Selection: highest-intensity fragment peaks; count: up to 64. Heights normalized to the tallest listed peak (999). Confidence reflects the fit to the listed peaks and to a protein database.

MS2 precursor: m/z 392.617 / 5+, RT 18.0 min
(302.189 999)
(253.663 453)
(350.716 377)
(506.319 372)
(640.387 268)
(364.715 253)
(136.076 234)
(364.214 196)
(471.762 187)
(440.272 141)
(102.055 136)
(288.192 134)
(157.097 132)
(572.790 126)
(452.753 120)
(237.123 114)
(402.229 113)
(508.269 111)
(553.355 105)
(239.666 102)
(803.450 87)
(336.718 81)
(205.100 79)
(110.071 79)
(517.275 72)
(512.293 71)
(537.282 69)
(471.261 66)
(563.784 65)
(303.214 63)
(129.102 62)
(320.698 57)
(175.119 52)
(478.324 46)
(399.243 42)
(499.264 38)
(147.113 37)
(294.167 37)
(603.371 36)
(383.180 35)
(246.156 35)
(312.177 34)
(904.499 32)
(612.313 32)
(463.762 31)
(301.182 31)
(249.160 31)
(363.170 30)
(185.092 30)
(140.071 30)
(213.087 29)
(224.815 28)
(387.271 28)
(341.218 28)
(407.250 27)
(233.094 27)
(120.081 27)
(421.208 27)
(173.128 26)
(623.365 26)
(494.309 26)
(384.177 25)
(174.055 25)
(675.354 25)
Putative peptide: HRLVPPPEETYSLHRK
Confidence in the match: high, 99%
PTMs: none
Calculated monoisotopic mass: 1958.0486 Da
Intensity explained: 66%
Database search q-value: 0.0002
Source protein: Atypical kinase COQ8A, mitochondrial (COQ8A, Q8NI60)
Location: 597-612
Protein's organism: Homo sapiens
Observed mass: 1958.049 Da
Residues the ladder does not order: H1-R2
Peak labels: 147.113: y1 | 303.214: y2 | 440.272: y3 | 553.355: y4 | 640.387: y5 | 320.698: y5++ | 803.450: y6 | 402.229: y6++ | 904.499: y7 | 452.753: y7++ | 517.275: y8++ | 294.167: b2 | 407.250: b3 | 506.319: b4 | 253.663: b4++ | 603.371: b5 | 302.189: b5++ | 350.716: b6++ | 399.243: b7++ | 463.762: b8++ | 129.102: y1-H2O | 623.365: y5-NH3 | 508.269: y8-H2O++ | 572.790: y9-H2O++ | 478.324: a4 | 421.208: int PPPE | 102.055: imm(E) | 110.071: imm(H) | 136.076: imm(Y)

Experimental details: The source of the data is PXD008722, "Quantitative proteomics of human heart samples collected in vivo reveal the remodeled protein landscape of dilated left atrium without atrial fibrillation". The biological source of the sample is Homo sapiens. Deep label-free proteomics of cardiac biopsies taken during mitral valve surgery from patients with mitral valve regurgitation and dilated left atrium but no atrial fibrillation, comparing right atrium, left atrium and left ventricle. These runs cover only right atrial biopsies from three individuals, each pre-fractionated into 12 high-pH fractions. Experimental condition: material: right atrium biopsy; clinical group: mitral valve regurgitation; fraction: 6. Digestion: trypsin. Instrument = Q Exactive; fragmentation = HCD.